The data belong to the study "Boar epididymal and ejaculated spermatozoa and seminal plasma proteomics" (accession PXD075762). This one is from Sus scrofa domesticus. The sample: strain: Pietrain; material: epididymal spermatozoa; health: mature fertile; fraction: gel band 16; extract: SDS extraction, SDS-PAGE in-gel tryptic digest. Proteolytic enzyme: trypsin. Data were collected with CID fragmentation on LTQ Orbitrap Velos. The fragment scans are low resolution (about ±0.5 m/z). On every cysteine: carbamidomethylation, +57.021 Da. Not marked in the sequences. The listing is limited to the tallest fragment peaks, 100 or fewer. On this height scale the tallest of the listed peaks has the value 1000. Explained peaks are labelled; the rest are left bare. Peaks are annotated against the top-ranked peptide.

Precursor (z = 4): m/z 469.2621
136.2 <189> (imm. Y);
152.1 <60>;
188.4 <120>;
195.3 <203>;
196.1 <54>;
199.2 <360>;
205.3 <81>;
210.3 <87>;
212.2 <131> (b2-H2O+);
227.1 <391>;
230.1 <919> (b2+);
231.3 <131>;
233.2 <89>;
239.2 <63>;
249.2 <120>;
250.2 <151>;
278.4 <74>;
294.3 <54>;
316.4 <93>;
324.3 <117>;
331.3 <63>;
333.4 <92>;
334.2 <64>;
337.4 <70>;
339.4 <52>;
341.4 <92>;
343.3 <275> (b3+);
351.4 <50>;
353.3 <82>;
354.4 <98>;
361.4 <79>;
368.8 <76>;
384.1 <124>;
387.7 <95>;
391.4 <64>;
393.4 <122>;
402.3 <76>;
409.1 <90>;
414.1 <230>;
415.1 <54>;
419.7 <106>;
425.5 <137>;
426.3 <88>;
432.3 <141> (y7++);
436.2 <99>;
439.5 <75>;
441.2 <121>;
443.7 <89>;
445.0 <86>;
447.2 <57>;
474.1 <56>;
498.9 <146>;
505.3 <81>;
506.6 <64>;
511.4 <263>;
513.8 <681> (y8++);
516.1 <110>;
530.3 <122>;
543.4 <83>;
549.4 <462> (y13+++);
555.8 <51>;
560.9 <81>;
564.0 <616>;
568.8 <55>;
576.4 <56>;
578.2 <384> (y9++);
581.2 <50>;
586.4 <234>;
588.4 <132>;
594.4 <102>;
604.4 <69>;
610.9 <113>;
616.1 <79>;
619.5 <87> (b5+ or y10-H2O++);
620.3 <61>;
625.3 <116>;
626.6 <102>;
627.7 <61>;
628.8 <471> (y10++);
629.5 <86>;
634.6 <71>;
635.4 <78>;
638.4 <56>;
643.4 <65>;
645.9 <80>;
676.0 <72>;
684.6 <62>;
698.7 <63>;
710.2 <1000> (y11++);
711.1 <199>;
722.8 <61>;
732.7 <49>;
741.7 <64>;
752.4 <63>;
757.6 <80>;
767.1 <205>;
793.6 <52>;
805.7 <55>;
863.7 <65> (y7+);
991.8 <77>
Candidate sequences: {"TQILYTQYHVNPLRK": "probable"}
Modified residues: none | Chemical formula: C86H136N24O23 | Calculated monoisotopic mass: 1873.0210 Da | Precursor mass error: -0.9 ppm | Bonds covered: 7 of 14 | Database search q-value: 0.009